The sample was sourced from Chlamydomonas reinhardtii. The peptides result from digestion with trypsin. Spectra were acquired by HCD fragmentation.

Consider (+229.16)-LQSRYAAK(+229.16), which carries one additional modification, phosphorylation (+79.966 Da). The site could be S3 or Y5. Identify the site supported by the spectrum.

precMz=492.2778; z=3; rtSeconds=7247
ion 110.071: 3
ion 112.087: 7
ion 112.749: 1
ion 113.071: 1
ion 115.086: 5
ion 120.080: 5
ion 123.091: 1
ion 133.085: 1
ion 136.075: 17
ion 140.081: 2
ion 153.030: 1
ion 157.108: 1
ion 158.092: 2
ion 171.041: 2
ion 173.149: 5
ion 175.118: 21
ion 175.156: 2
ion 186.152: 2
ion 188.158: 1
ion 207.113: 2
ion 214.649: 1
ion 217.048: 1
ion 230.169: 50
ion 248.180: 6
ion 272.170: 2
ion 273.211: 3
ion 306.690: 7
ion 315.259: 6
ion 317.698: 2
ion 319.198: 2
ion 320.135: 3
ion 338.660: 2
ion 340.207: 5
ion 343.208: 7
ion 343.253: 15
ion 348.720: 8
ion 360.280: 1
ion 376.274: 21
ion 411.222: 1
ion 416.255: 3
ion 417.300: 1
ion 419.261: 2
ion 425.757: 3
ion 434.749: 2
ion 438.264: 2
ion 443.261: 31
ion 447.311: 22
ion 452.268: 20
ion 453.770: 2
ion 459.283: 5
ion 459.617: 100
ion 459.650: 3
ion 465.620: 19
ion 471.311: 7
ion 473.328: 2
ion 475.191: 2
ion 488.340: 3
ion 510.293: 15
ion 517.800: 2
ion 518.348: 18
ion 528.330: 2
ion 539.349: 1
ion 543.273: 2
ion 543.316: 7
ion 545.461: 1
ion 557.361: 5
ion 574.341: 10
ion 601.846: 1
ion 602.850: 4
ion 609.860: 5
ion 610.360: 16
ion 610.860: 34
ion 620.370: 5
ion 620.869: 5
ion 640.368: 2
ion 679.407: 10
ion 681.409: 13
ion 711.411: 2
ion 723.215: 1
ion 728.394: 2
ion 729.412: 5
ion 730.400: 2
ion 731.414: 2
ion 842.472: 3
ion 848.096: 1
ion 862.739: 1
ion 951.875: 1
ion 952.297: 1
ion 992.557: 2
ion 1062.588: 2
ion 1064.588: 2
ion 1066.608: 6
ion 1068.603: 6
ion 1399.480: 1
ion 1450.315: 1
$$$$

Localization to S3 is in line with y5²⁺ at 419.261 and y4 at 681.409; localization to Y5 is not. The modification lies on S3, hence (+229.16)-LQS(+79.97)RYAAK(+229.16).

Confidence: confident
Fragment assignments: y1 376.274; y2 447.311; y3 518.348; y4 681.409; y5²⁺ 419.261; b1 343.253; b2 471.311; y6-H3PO4²⁺ 453.770; y7-H3PO4²⁺ 517.800; b4-H3PO4²⁺ 348.720; a1 315.259; parent-H3PO4³⁺ 459.617; imm R-NH3 112.087; imm Y 136.075; tag ion 230.169